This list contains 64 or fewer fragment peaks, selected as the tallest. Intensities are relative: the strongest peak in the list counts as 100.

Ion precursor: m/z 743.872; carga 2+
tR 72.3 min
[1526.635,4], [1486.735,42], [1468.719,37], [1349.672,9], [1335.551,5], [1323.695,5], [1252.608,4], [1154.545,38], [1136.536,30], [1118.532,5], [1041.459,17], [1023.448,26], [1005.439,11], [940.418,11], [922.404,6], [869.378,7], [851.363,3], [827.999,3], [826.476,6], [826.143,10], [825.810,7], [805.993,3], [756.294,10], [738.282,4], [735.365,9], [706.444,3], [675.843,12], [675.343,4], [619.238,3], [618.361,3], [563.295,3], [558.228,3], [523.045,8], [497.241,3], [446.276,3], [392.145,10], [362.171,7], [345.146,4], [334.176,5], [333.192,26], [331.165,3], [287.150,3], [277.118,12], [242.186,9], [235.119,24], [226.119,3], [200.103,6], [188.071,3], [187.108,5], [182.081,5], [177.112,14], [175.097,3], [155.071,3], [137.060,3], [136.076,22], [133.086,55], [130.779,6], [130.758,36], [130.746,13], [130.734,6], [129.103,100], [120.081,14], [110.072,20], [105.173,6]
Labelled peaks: y2 +KW = 333.192 | y3 +L = 446.276 | y5 +AT = 618.361 | y11 = 1349.672 | y11^2+ = 675.343 | b2 +HP = 235.119 | b6 = 756.294 | b7 +L = 869.378 | b8 +A = 940.418 | b9 +T = 1041.459 | b10 +L = 1154.545 | b6-H2O = 738.282 | b7-H2O = 851.363 | b8-H2O = 922.404 | b9-H2O = 1023.448 | b10-H2O = 1136.536 | p = 1486.735 | int PENYD = 619.238 | imm. H = 110.072 | imm. Y = 136.076
Peptide candidates:
- HPENYDLATLKW (very strong, 99%)
Mods: none
Formula: C69H99N17O20
Monoisotopic mass: 1485.7252 Da
Bond coverage: 7 of 11
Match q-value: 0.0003
Precursor neutral mass: 1485.729 Da
Order not fixed by the main ion series: E3-D6, K11-W12

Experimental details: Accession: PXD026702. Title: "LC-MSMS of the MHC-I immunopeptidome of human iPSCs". The sample comes from Homo sapiens. The experiment did not involve protease digestion of the sample. The data come from Q Exactive HF.